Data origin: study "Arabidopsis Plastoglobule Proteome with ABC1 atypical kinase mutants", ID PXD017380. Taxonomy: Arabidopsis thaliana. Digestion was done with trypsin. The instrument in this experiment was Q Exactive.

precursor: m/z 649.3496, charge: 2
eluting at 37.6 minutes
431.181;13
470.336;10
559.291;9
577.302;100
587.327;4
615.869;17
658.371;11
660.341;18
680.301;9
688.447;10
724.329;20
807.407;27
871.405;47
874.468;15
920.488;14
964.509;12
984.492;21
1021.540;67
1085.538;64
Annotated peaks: 577.30 y5 | 724.33 y6 | 871.41 y7 | 984.49 y8 | 1085.54 y9 | 559.29 y5-18 | 660.34 y6-64 | 807.41 y7-64 | 920.49 y8-64 | 1021.54 y9-64
Putative peptide: LVTLFM[Oxidation]PGFEK 99%
Molecular formula: C62H96N12O16S
Calculated mass: 1296.6788 Da
Cleavages seen: 5 of 10
Observed mass: 1296.685 Da
Order not shown by the fragments: L1-V2, P7-K11